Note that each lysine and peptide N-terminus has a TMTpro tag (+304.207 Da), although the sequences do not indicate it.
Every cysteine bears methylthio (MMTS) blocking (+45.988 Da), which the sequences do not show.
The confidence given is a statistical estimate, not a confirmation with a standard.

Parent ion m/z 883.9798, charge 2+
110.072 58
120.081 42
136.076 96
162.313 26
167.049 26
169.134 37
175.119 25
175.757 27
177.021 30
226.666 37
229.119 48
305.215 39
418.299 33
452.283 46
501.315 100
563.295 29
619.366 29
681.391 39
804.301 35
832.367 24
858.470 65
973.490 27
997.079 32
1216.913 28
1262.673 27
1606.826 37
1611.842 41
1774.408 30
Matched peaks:
175.12  y1
501.32  y4
858.47  y7
973.49  y8
452.28  b1
681.39  b3
120.08  immonium F
305.22  whole tag
Ranking:
1. FTQLDLEDVQVR - 0.99
Modified residues: only the fixed ones; Calculated monoisotopic mass: 1765.9535 Da; Explained intensity: 34%; Bonds covered: 6 of 11; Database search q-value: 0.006; Species: Homo sapiens; Neutral mass: 1765.945 Da; Order not shown by the fragments: T2-Q3, L6-D8, V9-V11

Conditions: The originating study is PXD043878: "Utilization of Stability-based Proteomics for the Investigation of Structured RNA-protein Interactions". Sample origin: Homo sapiens. Conditions of this sample: strain: LNCaP; material: nuclear lysate. Peptides were produced with trypsin as the protease. For these measurements the instrument was Orbitrap Exploris 480 and fragmentation was done by HCD.